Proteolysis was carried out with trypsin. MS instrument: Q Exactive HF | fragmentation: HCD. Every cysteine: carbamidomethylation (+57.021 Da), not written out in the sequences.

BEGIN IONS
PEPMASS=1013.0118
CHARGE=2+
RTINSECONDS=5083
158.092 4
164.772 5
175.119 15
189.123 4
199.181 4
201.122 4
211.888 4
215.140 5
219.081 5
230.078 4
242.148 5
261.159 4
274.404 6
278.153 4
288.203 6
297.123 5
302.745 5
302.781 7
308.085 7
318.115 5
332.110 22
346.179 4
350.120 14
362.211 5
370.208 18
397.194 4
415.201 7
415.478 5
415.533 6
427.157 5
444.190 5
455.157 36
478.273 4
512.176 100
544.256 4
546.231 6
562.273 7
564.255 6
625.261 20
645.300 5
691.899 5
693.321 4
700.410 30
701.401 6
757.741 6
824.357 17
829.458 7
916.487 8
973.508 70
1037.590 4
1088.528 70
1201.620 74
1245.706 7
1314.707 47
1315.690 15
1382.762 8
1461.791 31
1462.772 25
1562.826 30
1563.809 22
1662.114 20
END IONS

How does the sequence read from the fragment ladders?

In neutral form, the 2+ precursor at m/z 1013.0118 has a mass of 2024.009 Da.

From the C-terminus, the y series, with water plus one proton (19.018) as its origin:
y1 175.119: +156.101 = R
y2 288.203: +113.084 = L/I
y 700.410: +412.207 = an open gap
y 829.458: +129.048 = E
y 916.487: +87.029 = S
y 973.508: +57.021 = G
y 1088.528: +115.020 = D
y 1201.620: +113.092 = L/I
y 1314.707: +113.087 = L/I
y 1461.791: +147.084 = F
y 1562.826: +101.035 = T
Subtract the last y ion from the whole peptide (MH+): 462.19 = an open gap

b ions, from the N-terminus, starting at a proton (1.007):
b2 219.081: +218.074 = a gap that fits A + M(+15.99), or M + S (order open)
b3 350.120: +131.039 = M
b5 564.255: +214.135 = a gap that fits L/I + T (order open)

Between the cleavages of b 350.120 and y 1562.826, by the precursor mass: 113.08 = L/I

From these steps alone: (218.074 Da)MLTFLLDGSE(412.207 Da)LR. Any L could be I.

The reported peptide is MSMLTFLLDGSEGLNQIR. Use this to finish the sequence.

MS accounts for the 218.074 gap (calc. 218.073).
GLNQ accounts for the 412.207 gap (calc. 412.207).
Its calculated mass is 2024.007 Da, and the precursor gives 2024.009.

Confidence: confident
Ion assignments: y1 (175.119), y2 (288.203), y6 (700.410), y7 (829.458), y8 (916.487), y9 (973.508), y10 (1088.528), y11 (1201.620), y12 (1314.707), y13 (1461.791), y14 (1562.826), b2 (219.081), b3 (350.120), b5 (564.255), y1-NH3 (158.092), b3-H2O (332.110), b6-H2O (693.321), internal-LT (215.140), internal-QI (242.148), internal-FL (261.159), internal-MLT (346.179), internal-LTF (362.211)